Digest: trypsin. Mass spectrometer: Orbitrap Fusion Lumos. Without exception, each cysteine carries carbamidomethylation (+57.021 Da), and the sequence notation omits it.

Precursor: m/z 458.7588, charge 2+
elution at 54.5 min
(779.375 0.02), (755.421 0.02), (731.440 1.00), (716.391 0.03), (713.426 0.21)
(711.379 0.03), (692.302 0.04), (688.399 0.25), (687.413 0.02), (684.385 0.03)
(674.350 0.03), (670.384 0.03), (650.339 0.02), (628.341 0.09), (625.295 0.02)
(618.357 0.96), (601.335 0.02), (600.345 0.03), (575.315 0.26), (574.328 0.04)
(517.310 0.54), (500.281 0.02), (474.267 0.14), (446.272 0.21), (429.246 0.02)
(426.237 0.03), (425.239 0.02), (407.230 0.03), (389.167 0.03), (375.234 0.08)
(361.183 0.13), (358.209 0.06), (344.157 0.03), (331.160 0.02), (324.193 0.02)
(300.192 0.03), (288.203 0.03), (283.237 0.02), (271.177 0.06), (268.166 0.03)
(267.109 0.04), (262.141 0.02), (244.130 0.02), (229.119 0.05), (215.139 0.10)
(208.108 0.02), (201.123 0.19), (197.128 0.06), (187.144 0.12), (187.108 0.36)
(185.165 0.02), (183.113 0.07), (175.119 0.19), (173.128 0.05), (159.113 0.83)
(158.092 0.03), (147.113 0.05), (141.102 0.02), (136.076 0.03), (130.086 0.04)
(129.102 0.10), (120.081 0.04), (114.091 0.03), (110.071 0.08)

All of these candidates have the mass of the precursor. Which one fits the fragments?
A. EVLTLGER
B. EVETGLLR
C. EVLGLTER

Answer: A
The matched b and y ions number 6 for A, 4 for B and 4 for C.

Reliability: very high, 99%
Peak assignments:
y1	175.12
y3	361.18
y4	474.27
y5	575.32
y6	688.40
b2	229.12
y1-NH3	158.09
y3-NH3	344.16
y6-H2O	670.38
b3-H2O	324.19
b4-H2O	425.24
a2	201.12
Probably co-isolated: SVLTAASIR [z=2] - b2 187.11, y2 288.20, b3 300.19, y3 375.23, y4 446.27, y5 517.31, y6 618.36, y7 731.44